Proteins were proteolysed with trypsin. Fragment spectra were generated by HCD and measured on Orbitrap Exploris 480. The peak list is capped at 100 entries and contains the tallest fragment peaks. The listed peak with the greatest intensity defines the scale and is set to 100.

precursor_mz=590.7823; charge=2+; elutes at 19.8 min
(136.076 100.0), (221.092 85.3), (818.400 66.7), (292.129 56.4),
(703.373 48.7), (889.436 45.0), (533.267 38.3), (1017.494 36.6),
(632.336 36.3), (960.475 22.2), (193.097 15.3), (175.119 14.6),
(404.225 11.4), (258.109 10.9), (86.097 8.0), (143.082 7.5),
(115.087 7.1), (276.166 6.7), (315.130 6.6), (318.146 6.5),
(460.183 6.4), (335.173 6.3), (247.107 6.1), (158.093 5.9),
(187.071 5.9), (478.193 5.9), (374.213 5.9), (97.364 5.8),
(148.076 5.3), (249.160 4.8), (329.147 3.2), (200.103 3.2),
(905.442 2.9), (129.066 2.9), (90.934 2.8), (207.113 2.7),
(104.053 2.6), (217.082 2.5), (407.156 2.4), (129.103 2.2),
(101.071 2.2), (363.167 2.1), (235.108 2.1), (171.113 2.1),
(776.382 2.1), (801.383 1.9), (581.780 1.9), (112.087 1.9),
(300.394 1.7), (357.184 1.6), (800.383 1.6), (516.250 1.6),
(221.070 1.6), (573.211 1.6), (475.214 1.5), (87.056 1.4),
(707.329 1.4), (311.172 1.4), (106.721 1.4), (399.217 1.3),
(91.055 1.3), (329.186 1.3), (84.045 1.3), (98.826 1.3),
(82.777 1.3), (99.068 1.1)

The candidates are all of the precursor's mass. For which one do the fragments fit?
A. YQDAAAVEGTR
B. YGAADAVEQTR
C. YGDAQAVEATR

B
How many b and y ions does each candidate match? 9 for A, 14 for B and 6 for C.

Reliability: near certain
Ion assignments:
84.045 imm(E-H2O)
101.071 imm(Q)
112.087 imm(R-NH3)
115.087 int. AA-CO
129.066 int. GA
136.076 imm(Y)
143.082 int. AA
158.093 y1-NH3
171.113 int. AV
175.119 y1
187.071 int. AD
193.097 a2
200.103 int. GAA
221.092 b2
258.109 int. EQ
276.166 y2
292.129 b3
315.130 int. GAAD
329.147 int. AADA
335.173 a4
363.167 b4
404.225 y3
460.183 b5-H2O
478.193 b5
533.267 y4
581.780 prec-H2O 2+
632.336 y5
703.373 y6
800.383 y7-H2O
818.400 y7
889.436 y8
960.475 y9
1017.494 y10